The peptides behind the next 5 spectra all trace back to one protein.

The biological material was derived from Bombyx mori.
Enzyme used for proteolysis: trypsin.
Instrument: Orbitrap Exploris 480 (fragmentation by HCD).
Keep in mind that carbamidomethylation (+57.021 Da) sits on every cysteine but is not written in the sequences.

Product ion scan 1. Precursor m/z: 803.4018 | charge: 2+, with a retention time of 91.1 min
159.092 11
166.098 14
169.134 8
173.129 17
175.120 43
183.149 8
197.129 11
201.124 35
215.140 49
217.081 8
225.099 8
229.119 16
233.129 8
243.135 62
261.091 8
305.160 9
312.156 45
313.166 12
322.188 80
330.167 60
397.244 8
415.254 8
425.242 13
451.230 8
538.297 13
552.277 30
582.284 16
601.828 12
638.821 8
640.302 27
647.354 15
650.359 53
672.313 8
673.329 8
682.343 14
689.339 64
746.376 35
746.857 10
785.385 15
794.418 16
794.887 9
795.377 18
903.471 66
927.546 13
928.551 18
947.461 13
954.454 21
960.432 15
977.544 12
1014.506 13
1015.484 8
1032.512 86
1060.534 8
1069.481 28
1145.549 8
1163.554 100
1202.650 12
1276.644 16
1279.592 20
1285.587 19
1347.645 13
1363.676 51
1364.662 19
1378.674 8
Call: LESLMETIHTEFR
Estimated confidence: 99%
Fragment annotation: 173.129 = internal SL-CO; 175.120 = y1; 201.124 = internal SL; 215.140 = a2; 217.081 = internal ES; 243.135 = b2; 261.091 = internal ME; 305.160 = y2-NH3; 312.156 = b3-H2O; 322.188 = y2; 330.167 = b3; 425.242 = b4-H2O; 451.230 = y3; 552.277 = y4; 582.284 = y9 2+; 638.821 = y10 2+; 672.313 = y5-NH3; 673.329 = y11-H2O 2+; 682.343 = y11 2+; 689.339 = y5; 746.857 = y12 2+; 785.385 = y6-NH3; 794.887 = p-NH3 2+; 903.471 = y7; 1014.506 = y8-H2O; 1015.484 = y8-NH3; 1032.512 = y8; 1145.549 = y9-H2O; 1163.554 = y9; 1276.644 = y10; 1363.676 = y11

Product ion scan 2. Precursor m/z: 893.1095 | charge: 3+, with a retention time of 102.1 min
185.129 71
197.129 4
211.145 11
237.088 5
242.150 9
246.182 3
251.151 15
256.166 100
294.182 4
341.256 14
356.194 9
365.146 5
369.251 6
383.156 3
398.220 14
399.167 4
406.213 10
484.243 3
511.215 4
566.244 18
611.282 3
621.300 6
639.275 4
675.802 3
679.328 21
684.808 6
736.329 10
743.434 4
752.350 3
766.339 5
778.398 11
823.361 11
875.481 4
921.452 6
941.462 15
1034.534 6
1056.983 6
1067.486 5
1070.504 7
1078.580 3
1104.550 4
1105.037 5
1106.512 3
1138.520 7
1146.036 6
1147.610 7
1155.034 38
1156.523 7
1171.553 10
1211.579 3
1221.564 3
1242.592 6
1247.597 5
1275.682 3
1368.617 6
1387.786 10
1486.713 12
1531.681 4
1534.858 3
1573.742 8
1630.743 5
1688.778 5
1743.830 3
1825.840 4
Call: LAALPVGTEHDSPFATEYVLCCVK
Estimated confidence: 99%
Fragment annotation: 185.129 = b2; 197.129 = internal PV; 211.145 = internal LP; 246.182 = y2; 256.166 = b3; 341.256 = a4; 369.251 = b4; 406.213 = y3; 484.243 = internal PVGTE; 566.244 = y4; 621.300 = internal PVGTEH; 679.328 = y5; 778.398 = y6; 941.462 = y7; 1056.983 = y18 2+; 1070.504 = y8; 1106.512 = y19 2+; 1146.036 = y20-H2O 2+; 1155.034 = y20 2+; 1171.553 = y9; 1211.579 = y21 2+; 1242.592 = y10; 1486.713 = y12; 1573.742 = y13; 1688.778 = y14; 1825.840 = y15

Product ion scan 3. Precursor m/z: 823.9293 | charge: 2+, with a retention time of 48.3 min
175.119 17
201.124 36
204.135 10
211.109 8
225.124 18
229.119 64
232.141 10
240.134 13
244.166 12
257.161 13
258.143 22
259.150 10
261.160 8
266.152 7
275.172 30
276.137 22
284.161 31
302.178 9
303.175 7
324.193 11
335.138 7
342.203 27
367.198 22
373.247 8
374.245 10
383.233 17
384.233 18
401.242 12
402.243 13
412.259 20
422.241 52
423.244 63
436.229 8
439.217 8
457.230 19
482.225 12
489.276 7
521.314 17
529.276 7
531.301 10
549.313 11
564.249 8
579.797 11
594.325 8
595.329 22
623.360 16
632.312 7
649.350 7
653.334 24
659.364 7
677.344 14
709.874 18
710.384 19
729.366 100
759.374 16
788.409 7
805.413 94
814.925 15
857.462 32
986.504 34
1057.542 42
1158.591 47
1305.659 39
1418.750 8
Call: EVIFTAEKPANSANR
Estimated confidence: 99%
Fragment annotation: 175.119 = y1; 201.124 = a2; 211.109 = b2-H2O; 229.119 = b2; 261.160 = internal IF; 324.193 = b3-H2O; 342.203 = b3; 489.276 = b4; 529.276 = y10 2+; 579.797 = y11 2+; 632.312 = y6; 653.334 = y12 2+; 709.874 = y13 2+; 729.366 = y7; 814.925 = p-H2O 2+; 857.462 = y8; 986.504 = y9; 1057.542 = y10; 1158.591 = y11; 1305.659 = y12; 1418.750 = y13

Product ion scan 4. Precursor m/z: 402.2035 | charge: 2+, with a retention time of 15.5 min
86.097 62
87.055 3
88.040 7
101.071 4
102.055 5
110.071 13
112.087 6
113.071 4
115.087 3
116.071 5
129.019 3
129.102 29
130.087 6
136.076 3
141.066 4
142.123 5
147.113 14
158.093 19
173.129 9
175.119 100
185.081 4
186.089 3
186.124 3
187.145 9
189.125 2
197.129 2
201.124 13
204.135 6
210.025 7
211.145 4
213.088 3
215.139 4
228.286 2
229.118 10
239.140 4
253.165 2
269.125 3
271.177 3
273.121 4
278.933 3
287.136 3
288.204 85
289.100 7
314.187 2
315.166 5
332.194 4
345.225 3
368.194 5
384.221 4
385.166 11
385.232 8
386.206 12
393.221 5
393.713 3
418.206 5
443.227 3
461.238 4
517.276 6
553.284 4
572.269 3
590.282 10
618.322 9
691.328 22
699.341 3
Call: NATVQDR
Estimated confidence: 90%
Fragment annotation: 87.055 = a1; 88.040 = Imm-D; 101.071 = Imm-Q; 112.087 = Imm-R-NH3; 158.093 = a2; 175.119 = y1; 186.089 = b2; 269.125 = b3-H2O; 273.121 = y2-NH3; 287.136 = b3; 368.194 = b4-H2O; 386.206 = b4; 418.206 = y3; 517.276 = y4; 618.322 = y5

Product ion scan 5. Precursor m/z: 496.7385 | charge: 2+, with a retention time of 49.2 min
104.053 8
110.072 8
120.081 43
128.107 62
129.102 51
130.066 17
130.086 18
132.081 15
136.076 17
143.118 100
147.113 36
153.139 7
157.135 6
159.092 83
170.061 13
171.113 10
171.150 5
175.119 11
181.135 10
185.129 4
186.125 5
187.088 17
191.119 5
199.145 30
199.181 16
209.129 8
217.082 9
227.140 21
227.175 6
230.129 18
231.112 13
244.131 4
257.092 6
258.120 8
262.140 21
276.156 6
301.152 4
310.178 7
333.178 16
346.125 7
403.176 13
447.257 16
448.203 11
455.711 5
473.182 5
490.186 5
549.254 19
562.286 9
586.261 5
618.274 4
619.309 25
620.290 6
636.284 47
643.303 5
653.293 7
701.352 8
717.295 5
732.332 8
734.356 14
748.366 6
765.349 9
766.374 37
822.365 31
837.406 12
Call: GIWSTDADK
Estimated confidence: 99%
Fragment annotation: 129.102 = y1-H2O; 130.086 = y1-NH3; 143.118 = a2; 147.113 = y1; 159.092 = Imm-W; 171.113 = b2; 244.131 = y2-H2O; 262.140 = y2; 333.178 = y3; 403.176 = y7-NH3 2+; 448.203 = y4; 549.254 = y5; 618.274 = y6-H2O; 636.284 = y6; 822.365 = y7

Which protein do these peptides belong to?
Staphylococcal nuclease domain-containing protein 1 (Tudor-SN, D9N4J4).

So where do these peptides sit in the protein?
EVIFTAEKPANSANR (83-97), GIWSTDADK (152-160), NATVQDR (652-658), LESLMETIHTEFR (687-699), LAALPVGTEHDSPFATEYVLCCVK (758-781).

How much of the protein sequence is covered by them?
68 of 888 residues, which is 8%.